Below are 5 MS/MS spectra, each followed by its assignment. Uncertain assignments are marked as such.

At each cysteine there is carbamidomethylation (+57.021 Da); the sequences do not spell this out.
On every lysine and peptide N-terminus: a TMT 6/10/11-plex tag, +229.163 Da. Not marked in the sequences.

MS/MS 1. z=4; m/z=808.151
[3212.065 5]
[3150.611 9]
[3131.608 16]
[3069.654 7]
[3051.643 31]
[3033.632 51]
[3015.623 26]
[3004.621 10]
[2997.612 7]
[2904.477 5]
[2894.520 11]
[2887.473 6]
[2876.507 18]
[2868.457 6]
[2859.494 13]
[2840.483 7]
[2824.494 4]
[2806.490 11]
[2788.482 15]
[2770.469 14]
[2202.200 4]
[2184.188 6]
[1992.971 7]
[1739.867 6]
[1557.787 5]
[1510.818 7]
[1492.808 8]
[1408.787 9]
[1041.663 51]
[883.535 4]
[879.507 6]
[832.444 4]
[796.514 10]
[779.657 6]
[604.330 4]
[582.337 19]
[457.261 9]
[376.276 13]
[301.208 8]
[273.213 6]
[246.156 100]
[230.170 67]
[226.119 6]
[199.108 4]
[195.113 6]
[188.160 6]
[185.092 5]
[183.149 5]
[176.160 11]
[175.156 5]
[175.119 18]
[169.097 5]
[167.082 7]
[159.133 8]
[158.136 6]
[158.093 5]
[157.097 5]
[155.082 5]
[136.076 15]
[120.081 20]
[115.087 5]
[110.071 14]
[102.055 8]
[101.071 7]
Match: ASS[Phospho]FLDTSKDCSPSS[Phospho]PLKLDAR
Assignment confidence: 35%
Alternatives: AS[Phospho]SFLDTSKDCSPSS[Phospho]PLKLDAR (confidence 30%); ASS[Phospho]FLDTSKDCSPS[Phospho]SPLKLDAR (confidence 5%); AS[Phospho]SFLDTSKDCSPS[Phospho]SPLKLDAR (confidence 5%)
Positional isomers that this scan does not fully resolve.
Annotated peaks under the best match:
[3212.065 5] = unassigned
[3150.611 9] = unassigned
[3131.608 16] = unassigned
[3069.654 7] = unassigned
[3051.643 31] = unassigned
[3033.632 51] = unassigned
[3015.623 26] = unassigned
[3004.621 10] = unassigned
[2997.612 7] = unassigned
[2904.477 5] = unassigned
[2894.520 11] = unassigned
[2887.473 6] = unassigned
[2876.507 18] = unassigned
[2868.457 6] = unassigned
[2859.494 13] = unassigned
[2840.483 7] = unassigned
[2824.494 4] = unassigned
[2806.490 11] = unassigned
[2788.482 15] = unassigned
[2770.469 14] = unassigned
[2202.200 4] = y16-H3PO4
[2184.188 6] = unassigned
[1992.971 7] = unassigned
[1739.867 6] = b12-H3PO4
[1557.787 5] = unassigned
[1510.818 7] = unassigned
[1492.808 8] = b10-H3PO4
[1408.787 9] = unassigned
[1041.663 51] = y7
[883.535 4] = unassigned
[879.507 6] = unassigned
[832.444 4] = b6-H3PO4
[796.514 10] = PLKLD internal
[779.657 6] = unassigned
[604.330 4] = b4-H3PO4
[582.337 19] = unassigned
[457.261 9] = b3-H3PO4
[376.276 13] = unassigned
[301.208 8] = b1
[273.213 6] = a1
[246.156 100] = y2
[230.170 67] = whole tag
[226.119 6] = unassigned
[199.108 4] = unassigned
[195.113 6] = unassigned
[188.160 6] = unassigned
[185.092 5] = unassigned
[183.149 5] = unassigned
[176.160 11] = unassigned
[175.156 5] = unassigned
[175.119 18] = y1
[169.097 5] = unassigned
[167.082 7] = unassigned
[159.133 8] = unassigned
[158.136 6] = unassigned
[158.093 5] = y1-NH3
[157.097 5] = unassigned
[155.082 5] = unassigned
[136.076 15] = unassigned
[120.081 20] = immonium F
[115.087 5] = unassigned
[110.071 14] = unassigned
[102.055 8] = unassigned
[101.071 7] = unassigned

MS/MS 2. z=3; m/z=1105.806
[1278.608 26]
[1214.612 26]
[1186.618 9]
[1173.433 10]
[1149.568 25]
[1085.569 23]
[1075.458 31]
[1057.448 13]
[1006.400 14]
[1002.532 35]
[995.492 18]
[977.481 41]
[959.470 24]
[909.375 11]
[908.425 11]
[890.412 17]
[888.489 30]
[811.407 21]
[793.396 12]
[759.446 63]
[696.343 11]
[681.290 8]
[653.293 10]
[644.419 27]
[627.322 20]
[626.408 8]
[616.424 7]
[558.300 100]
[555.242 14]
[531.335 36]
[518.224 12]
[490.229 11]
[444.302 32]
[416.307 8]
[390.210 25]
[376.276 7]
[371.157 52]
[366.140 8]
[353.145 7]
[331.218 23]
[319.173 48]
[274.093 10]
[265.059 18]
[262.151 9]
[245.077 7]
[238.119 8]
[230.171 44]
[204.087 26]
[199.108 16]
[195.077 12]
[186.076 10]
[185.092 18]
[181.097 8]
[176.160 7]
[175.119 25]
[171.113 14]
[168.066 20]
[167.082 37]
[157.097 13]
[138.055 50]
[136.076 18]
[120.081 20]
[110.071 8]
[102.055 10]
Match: TISIDENM[Oxidation]EPSPTGDFYPS[Phospho]PSS[Phospho]PAAGSR
Assignment confidence: 75%
Alternatives: TISIDENM[Oxidation]EPS[Phospho]PTGDFYPSPSS[Phospho]PAAGSR (confidence 20%)
Positional isomers that this scan does not fully resolve.
Annotated peaks under the best match:
[1278.608 26] = b9
[1214.612 26] = b9-CH4SO
[1186.618 9] = unassigned
[1173.433 10] = y11
[1149.568 25] = b8
[1085.569 23] = b8-CH4SO
[1075.458 31] = y11-H3PO4
[1057.448 13] = unassigned
[1006.400 14] = unassigned
[1002.532 35] = b7
[995.492 18] = unassigned
[977.481 41] = unassigned
[959.470 24] = unassigned
[909.375 11] = y9
[908.425 11] = unassigned
[890.412 17] = unassigned
[888.489 30] = b6
[811.407 21] = y9-H3PO4
[793.396 12] = unassigned
[759.446 63] = b5
[696.343 11] = unassigned
[681.290 8] = PTGDFY internal
[653.293 10] = unassigned
[644.419 27] = b4
[627.322 20] = y7-H3PO4
[626.408 8] = b4-H2O
[616.424 7] = a4
[558.300 100] = y6
[555.242 14] = PSPTGD internal
[531.335 36] = b3
[518.224 12] = PTGDF internal
[490.229 11] = unassigned
[444.302 32] = b2
[416.307 8] = a2
[390.210 25] = y4
[376.276 7] = unassigned
[371.157 52] = PTGD internal
[366.140 8] = unassigned
[353.145 7] = unassigned
[331.218 23] = b1
[319.173 48] = y3
[274.093 10] = unassigned
[265.059 18] = PS[Phospho] internal
[262.151 9] = y2
[245.077 7] = DE internal
[238.119 8] = unassigned
[230.171 44] = whole tag
[204.087 26] = unassigned
[199.108 16] = PT internal
[195.077 12] = unassigned
[186.076 10] = unassigned
[185.092 18] = PS internal
[181.097 8] = PT-H2O internal
[176.160 7] = unassigned
[175.119 25] = y1
[171.113 14] = PT-CO internal
[168.066 20] = unassigned
[167.082 37] = PS-H2O internal
[157.097 13] = PS-CO internal
[138.055 50] = unassigned
[136.076 18] = immonium Y
[120.081 20] = immonium F
[110.071 8] = unassigned
[102.055 10] = immonium E

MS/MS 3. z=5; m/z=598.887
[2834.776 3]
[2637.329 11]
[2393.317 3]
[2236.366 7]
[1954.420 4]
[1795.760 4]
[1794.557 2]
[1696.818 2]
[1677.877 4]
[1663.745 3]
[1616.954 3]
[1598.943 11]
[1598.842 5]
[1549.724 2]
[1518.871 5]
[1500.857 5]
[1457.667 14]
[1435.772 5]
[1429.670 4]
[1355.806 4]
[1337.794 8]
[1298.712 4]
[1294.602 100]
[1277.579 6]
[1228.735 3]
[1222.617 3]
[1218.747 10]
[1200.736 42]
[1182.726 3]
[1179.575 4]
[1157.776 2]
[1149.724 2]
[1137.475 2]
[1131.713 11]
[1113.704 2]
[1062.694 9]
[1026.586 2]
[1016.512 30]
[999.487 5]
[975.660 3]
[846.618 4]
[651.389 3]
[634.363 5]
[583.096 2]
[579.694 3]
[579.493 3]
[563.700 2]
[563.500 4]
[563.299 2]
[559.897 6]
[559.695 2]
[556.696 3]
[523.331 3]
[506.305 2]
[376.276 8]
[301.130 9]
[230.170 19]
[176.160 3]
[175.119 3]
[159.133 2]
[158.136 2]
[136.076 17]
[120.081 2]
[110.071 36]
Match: RHQYSDYDYHS[Phospho]S[Phospho]SEKLK
Assignment confidence: 90%
Elemental formula: C117[13C]12H197N30[15N]3O44P2
Annotated peaks:
[2834.776 3] = unassigned
[2637.329 11] = unassigned
[2393.317 3] = unassigned
[2236.366 7] = unassigned
[1954.420 4] = unassigned
[1795.760 4] = unassigned
[1794.557 2] = unassigned
[1696.818 2] = y9
[1677.877 4] = unassigned
[1663.745 3] = b11-H3PO4
[1616.954 3] = unassigned
[1598.943 11] = unassigned
[1598.842 5] = y9-H3PO4
[1549.724 2] = unassigned
[1518.871 5] = unassigned
[1500.857 5] = unassigned
[1457.667 14] = b9
[1435.772 5] = y8-H3PO4
[1429.670 4] = a9
[1355.806 4] = unassigned
[1337.794 8] = unassigned
[1298.712 4] = y7-H3PO4
[1294.602 100] = b8
[1277.579 6] = b8-NH3
[1228.735 3] = unassigned
[1222.617 3] = unassigned
[1218.747 10] = unassigned
[1200.736 42] = unassigned
[1182.726 3] = unassigned
[1179.575 4] = b7
[1157.776 2] = unassigned
[1149.724 2] = unassigned
[1137.475 2] = unassigned
[1131.713 11] = y6-H3PO4
[1113.704 2] = unassigned
[1062.694 9] = y5
[1026.586 2] = unassigned
[1016.512 30] = b6
[999.487 5] = b6-NH3
[975.660 3] = y4
[846.618 4] = y3
[651.389 3] = b3
[634.363 5] = b3-NH3
[583.096 2] = unassigned
[579.694 3] = unassigned
[579.493 3] = unassigned
[563.700 2] = unassigned
[563.500 4] = unassigned
[563.299 2] = unassigned
[559.897 6] = unassigned
[559.695 2] = unassigned
[556.696 3] = unassigned
[523.331 3] = b2
[506.305 2] = b2-NH3
[376.276 8] = y1
[301.130 9] = YH internal
[230.170 19] = whole tag
[176.160 3] = unassigned
[175.119 3] = unassigned
[159.133 2] = unassigned
[158.136 2] = unassigned
[136.076 17] = immonium Y
[120.081 2] = unassigned
[110.071 36] = immonium H

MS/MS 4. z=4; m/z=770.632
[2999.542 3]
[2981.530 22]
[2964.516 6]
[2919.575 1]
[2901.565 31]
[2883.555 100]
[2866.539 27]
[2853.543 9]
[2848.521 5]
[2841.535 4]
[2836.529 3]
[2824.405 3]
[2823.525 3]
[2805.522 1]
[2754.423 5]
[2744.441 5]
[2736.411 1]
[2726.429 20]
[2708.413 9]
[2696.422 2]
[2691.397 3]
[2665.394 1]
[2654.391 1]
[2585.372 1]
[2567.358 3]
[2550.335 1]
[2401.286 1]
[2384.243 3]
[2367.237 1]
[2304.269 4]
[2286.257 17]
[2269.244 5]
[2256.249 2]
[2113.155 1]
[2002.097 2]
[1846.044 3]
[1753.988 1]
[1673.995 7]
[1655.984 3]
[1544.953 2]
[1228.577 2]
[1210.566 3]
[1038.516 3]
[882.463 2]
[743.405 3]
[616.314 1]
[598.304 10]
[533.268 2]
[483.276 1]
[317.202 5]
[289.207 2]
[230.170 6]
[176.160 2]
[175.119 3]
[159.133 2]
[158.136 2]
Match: SPS[Phospho]DAGRSS[Phospho]GDESKKPLPSSSR
Assignment confidence: 30%
Alternatives: SPS[Phospho]DAGRS[Phospho]SGDESKKPLPSSSR (confidence 25%); S[Phospho]PSDAGRSS[Phospho]GDESKKPLPSSSR (confidence 15%); S[Phospho]PSDAGRS[Phospho]SGDESKKPLPSSSR (confidence 15%)
Positional isomers that this scan does not fully resolve.
Annotated peaks under the best match:
[2999.542 3] = unassigned
[2981.530 22] = unassigned
[2964.516 6] = unassigned
[2919.575 1] = unassigned
[2901.565 31] = unassigned
[2883.555 100] = unassigned
[2866.539 27] = unassigned
[2853.543 9] = unassigned
[2848.521 5] = unassigned
[2841.535 4] = unassigned
[2836.529 3] = unassigned
[2824.405 3] = unassigned
[2823.525 3] = unassigned
[2805.522 1] = unassigned
[2754.423 5] = unassigned
[2744.441 5] = unassigned
[2736.411 1] = unassigned
[2726.429 20] = unassigned
[2708.413 9] = unassigned
[2696.422 2] = unassigned
[2691.397 3] = unassigned
[2665.394 1] = unassigned
[2654.391 1] = unassigned
[2585.372 1] = unassigned
[2567.358 3] = unassigned
[2550.335 1] = unassigned
[2401.286 1] = y19-H3PO4
[2384.243 3] = y18
[2367.237 1] = unassigned
[2304.269 4] = unassigned
[2286.257 17] = y18-H3PO4
[2269.244 5] = unassigned
[2256.249 2] = unassigned
[2113.155 1] = unassigned
[2002.097 2] = y15-H3PO4
[1846.044 3] = y13
[1753.988 1] = unassigned
[1673.995 7] = y11
[1655.984 3] = y11-H2O
[1544.953 2] = y10
[1228.577 2] = unassigned
[1210.566 3] = unassigned
[1038.516 3] = unassigned
[882.463 2] = b7-H3PO4
[743.405 3] = y7
[616.314 1] = unassigned
[598.304 10] = b4-H3PO4
[533.268 2] = y5
[483.276 1] = b3-H3PO4
[317.202 5] = b1
[289.207 2] = a1
[230.170 6] = whole tag
[176.160 2] = unassigned
[175.119 3] = y1
[159.133 2] = unassigned
[158.136 2] = unassigned

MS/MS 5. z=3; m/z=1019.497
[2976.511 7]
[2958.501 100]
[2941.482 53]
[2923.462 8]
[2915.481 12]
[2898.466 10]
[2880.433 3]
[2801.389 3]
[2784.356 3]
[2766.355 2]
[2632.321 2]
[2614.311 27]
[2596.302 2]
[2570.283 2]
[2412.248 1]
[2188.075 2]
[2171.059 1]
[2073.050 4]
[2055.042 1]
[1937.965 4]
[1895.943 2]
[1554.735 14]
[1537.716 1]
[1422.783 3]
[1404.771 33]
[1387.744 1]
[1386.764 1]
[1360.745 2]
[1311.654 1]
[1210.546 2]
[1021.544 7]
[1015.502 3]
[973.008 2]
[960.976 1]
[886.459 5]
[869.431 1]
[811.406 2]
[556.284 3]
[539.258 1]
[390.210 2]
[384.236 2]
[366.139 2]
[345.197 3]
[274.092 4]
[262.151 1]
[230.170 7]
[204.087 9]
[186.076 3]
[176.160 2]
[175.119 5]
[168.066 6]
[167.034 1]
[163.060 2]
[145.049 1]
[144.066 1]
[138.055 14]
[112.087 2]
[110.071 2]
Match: DGGGVRDEGPAAAGDGLGRPLGPT[Phospho]PSQSR
Assignment confidence: 45%
Alternatives: DGGGVRDEGPAAAGDGLGRPLGPTPS[Phospho]QSR (confidence 45%)
Positional isomers that this scan does not fully resolve.
Annotated peaks under the best match:
[2976.511 7] = unassigned
[2958.501 100] = unassigned
[2941.482 53] = unassigned
[2923.462 8] = unassigned
[2915.481 12] = unassigned
[2898.466 10] = unassigned
[2880.433 3] = unassigned
[2801.389 3] = unassigned
[2784.356 3] = unassigned
[2766.355 2] = unassigned
[2632.321 2] = unassigned
[2614.311 27] = y28-H3PO4
[2596.302 2] = unassigned
[2570.283 2] = unassigned
[2412.248 1] = unassigned
[2188.075 2] = unassigned
[2171.059 1] = unassigned
[2073.050 4] = y22-H3PO4
[2055.042 1] = unassigned
[1937.965 4] = b19
[1895.943 2] = unassigned
[1554.735 14] = b15
[1537.716 1] = b15-NH3
[1422.783 3] = unassigned
[1404.771 33] = y14-H3PO4
[1387.744 1] = unassigned
[1386.764 1] = unassigned
[1360.745 2] = unassigned
[1311.654 1] = b12
[1210.546 2] = unassigned
[1021.544 7] = y10-H3PO4
[1015.502 3] = b8
[973.008 2] = unassigned
[960.976 1] = b19-NH3++
[886.459 5] = b7
[869.431 1] = b7-NH3
[811.406 2] = y8-H3PO4
[556.284 3] = y5-H2O
[539.258 1] = unassigned
[390.210 2] = y3
[384.236 2] = GLGR internal
[366.139 2] = unassigned
[345.197 3] = b1
[274.092 4] = unassigned
[262.151 1] = y2
[230.170 7] = whole tag
[204.087 9] = unassigned
[186.076 3] = unassigned
[176.160 2] = unassigned
[175.119 5] = y1
[168.066 6] = unassigned
[167.034 1] = unassigned
[163.060 2] = unassigned
[145.049 1] = unassigned
[144.066 1] = unassigned
[138.055 14] = unassigned
[112.087 2] = immonium R-NH3
[110.071 2] = unassigned

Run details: Organism of origin: Homo sapiens. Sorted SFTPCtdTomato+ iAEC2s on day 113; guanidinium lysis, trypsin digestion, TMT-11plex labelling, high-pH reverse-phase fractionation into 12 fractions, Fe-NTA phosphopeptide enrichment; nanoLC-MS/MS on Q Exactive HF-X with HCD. The peptides result from digestion with trypsin. Instrument of acquisition: Q Exactive HF-X. Note that fragments of known charge are reported as if singly charged.